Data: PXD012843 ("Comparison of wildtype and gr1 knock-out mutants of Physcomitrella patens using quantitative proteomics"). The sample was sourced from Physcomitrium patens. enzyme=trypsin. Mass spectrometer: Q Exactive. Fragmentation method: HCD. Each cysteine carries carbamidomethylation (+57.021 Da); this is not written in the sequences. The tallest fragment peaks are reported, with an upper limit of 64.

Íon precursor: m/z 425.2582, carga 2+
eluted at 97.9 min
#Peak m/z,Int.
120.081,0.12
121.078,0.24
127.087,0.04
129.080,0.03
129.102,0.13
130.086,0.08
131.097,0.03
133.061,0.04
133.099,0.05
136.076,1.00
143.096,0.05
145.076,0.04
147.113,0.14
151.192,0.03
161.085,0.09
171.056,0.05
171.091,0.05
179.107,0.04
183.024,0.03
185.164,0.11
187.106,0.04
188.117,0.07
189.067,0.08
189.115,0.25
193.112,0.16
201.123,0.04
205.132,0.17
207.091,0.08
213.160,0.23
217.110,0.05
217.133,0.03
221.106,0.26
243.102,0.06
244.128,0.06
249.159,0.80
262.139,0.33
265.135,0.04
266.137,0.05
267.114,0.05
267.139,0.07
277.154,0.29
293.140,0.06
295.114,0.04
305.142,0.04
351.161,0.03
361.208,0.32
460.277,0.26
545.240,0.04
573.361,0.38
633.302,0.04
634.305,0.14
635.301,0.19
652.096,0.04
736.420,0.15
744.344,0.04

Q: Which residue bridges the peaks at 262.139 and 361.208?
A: The gap equals 99.069 and corresponds to valine (V), which has a residue mass of 99.068.

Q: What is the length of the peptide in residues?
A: Peptide length = 7 residues.

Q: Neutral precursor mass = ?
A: From (m/z − 1.00728) × 2 we get 848.502 Da.

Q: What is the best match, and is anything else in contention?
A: LYIVVDK
Estimated confidence: 99%

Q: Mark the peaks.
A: {"129.102": "y1-H2O", "130.086": "y1-NH3", "136.076": "Imm-Y", "147.113": "y1", "185.164": "IV-CO internal", "213.160": "IV internal", "244.128": "y2-H2O", "249.159": "a2", "262.139": "y2", "277.154": "b2", "361.208": "y3", "460.277": "y4", "573.361": "y5", "736.420": "y6"}